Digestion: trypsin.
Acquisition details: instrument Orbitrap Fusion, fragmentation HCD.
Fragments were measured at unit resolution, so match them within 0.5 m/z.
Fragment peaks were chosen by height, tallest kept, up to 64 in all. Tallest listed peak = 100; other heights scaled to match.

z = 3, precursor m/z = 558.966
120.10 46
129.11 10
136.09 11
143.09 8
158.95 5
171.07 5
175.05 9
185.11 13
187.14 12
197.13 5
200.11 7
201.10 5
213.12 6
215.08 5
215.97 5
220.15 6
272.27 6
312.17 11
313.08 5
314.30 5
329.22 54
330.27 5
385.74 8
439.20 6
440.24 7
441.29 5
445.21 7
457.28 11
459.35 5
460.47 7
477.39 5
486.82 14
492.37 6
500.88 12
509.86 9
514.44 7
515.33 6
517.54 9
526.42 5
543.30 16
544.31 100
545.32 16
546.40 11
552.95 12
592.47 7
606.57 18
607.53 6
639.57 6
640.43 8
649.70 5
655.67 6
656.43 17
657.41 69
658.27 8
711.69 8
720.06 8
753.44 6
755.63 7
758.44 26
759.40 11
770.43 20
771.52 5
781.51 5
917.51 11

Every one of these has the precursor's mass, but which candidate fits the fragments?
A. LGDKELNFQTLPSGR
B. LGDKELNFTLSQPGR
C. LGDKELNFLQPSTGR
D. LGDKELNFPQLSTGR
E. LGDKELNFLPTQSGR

B

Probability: 99%
Fragment ions:
120.10	F immonium
143.09	a2
171.07	b2
175.05	y1
312.17	y3-NH3
329.22	y3
385.74	b7(2+)
440.24	y4-NH3
457.28	y4
459.35	b8(2+)
500.88	b9-H2O(2+)
509.86	b9(2+)
543.30	b5
544.31	y5
545.32	y5 M+1
552.95	precursor-H2O(3+)
656.43	b6
657.41	y6
658.27	y6 M+1
758.44	y7
759.40	y7 M+1
770.43	b7
771.52	b7 M+1
781.51	y14(2+)
917.51	b8